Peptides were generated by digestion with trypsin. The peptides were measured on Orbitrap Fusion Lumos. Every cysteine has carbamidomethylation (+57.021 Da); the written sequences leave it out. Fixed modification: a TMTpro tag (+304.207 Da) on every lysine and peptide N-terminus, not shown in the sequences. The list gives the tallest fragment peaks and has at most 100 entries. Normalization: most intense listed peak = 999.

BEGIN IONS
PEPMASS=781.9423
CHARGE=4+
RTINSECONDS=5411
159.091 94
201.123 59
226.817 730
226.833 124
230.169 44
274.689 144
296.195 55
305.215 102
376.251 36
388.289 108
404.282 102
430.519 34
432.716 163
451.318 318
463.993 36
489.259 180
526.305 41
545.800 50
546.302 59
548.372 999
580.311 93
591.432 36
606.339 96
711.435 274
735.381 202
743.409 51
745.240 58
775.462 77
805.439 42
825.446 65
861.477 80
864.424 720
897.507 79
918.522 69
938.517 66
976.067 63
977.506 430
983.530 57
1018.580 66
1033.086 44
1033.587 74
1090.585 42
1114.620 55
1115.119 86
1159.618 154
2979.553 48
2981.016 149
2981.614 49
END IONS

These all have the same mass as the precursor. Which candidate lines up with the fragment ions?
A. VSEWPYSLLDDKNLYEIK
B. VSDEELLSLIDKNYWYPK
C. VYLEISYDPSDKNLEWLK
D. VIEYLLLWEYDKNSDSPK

VSDEELLSLIDKNYWYPK (B).

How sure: very strong
What each peak is: 548.372: y2 | 864.424: b5 | 977.506: b6 | 451.318: y1 | 711.435: y3 | 735.381: b4 | 1159.618: b8-H2O | 274.689: y2++ | 404.282: b1 | 305.215: tag ion | 606.339: b3 | 159.091: Imm-W | 1115.119: b14++ iso1 | 861.477: y8++ | 897.507: y4 | 775.462: internal IDKN | 1033.587: b13++ iso1 | 825.446: internal DKNY | 976.067: b12++ | 201.123: internal LS | 1114.620: b14++ | 1033.086: b13++ | 1090.585: b7